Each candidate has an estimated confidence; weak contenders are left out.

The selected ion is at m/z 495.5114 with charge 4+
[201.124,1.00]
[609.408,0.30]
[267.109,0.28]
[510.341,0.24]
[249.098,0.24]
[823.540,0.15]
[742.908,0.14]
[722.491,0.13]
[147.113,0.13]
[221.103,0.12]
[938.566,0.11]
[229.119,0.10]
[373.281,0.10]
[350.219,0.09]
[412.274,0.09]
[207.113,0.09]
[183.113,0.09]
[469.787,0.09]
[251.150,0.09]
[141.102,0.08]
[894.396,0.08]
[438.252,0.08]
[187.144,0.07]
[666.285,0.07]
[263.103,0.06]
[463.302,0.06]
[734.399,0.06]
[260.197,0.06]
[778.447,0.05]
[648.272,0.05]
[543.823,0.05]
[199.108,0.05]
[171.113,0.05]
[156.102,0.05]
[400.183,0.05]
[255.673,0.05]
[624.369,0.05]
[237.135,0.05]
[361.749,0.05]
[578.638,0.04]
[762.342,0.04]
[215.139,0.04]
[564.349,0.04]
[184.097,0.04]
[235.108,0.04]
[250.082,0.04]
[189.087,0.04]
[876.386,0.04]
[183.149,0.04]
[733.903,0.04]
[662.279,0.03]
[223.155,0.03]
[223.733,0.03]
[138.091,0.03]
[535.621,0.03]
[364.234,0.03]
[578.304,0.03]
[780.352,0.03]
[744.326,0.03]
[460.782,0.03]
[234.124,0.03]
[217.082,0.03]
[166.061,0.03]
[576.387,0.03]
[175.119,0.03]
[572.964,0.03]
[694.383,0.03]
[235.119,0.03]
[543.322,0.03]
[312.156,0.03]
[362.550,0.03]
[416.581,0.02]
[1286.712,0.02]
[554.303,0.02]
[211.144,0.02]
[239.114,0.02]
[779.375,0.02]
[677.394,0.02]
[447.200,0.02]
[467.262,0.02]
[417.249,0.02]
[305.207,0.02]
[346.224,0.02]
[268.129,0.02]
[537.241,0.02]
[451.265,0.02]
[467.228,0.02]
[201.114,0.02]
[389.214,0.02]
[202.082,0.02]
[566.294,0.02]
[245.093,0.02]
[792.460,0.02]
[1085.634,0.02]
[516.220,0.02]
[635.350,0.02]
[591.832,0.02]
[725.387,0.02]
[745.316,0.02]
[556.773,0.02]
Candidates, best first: {"DLEHPTSNFDTLVHLLK": 0.99}
Modified residues: none; Formula: C89H139N23O28; Theoretical neutral mass: 1978.0160 Da; Precursor error: +0.3 ppm; Bonds covered: 14 of 16; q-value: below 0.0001; Measured neutral mass: 1978.016 Da; Residues the ladder does not order: D1-L2, E3-H4
Fragment assignments: 201.124: a2; 609.408: y5; 267.109: int. EH; 510.341: y4; 249.098: int. EH-18; 823.540: y7; 742.908: y13^2; 722.491: y6; 147.113: y1; 938.566: y8; 229.119: b2; 373.281: y3; 350.219: int. LVH; 412.274: y7^2; 469.787: y8^2; 251.150: int. HL; 894.396: b8; 187.144: y3^2; 263.103: int. FD; 463.302: int. LVHL; 734.399: y13-17^2; 260.197: y2; 199.108: int. PT; 171.113: int. PT-28; 400.183: int. PTSN; 255.673: y4^2; 237.135: int. VH; 361.749: y6^2; 762.342: b7-18; 215.139: int. TL; 235.108: int. FD-28; 189.087: int. TS; 876.386: b8-18; 733.903: y13-18^2; 662.279: int. PTSNFD; 223.155: int. HL-28; 364.234: int. HLL; 780.352: b7; 460.782: y8-18^2; 217.082: int. DT; 694.383: y12^2; 235.119: int. HP; 543.322: y9^2; 362.550: y9^3; 1286.712: y11; 239.114: int. EH-28; 305.207: y5^2; 451.265: int. TLVH; 202.082: int. SN; 1085.634: y9; 635.350: y11-17^2; 591.832: y10-17^2

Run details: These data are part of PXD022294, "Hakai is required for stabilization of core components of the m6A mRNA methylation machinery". The sample analysed here came from Drosophila melanogaster. S2R+ cells depleted by dsRNA over 6 days, MG132 for 6 h before RIPA lysis; SILAC heavy/light lysates mixed 1:1, in-gel trypsin digestion, C18 StageTips; LC-MS/MS on Q Exactive Plus, MaxQuant quantification. Recorded for this sample: strain: S2R+; material: cells; genotype: control knockdown (lacZ dsRNA). Proteolysis: trypsin. MS2 spectra: HCD, acquired on Q Exactive Plus.